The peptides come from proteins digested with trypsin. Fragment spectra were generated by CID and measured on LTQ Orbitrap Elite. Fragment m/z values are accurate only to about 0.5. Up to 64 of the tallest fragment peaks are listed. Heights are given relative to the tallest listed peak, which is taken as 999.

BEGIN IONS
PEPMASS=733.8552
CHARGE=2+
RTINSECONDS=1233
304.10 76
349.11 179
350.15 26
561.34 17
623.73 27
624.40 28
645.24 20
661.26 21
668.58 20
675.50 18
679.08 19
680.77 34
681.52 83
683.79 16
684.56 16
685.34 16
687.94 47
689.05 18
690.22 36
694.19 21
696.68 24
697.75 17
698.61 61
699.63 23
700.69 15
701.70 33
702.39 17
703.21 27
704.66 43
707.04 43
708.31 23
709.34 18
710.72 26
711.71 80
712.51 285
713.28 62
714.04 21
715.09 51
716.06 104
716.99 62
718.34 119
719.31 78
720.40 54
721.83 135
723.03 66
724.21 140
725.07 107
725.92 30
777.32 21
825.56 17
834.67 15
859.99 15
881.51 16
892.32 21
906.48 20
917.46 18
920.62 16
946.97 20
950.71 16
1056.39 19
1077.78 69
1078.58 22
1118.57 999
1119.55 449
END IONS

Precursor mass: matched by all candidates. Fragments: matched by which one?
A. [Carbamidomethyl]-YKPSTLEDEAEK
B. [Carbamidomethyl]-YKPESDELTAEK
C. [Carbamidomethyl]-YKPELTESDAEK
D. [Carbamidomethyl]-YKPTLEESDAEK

Candidate B, [Carbamidomethyl]-YKPESDELTAEK.

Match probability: 85%
Ions assigned:
y10 1118.57
y10 isotope 1119.55
b2 349.11
y6 690.22
y11++ 623.73
b2 isotope 350.15
b6 777.32
y8 892.32
b5-NH3 645.24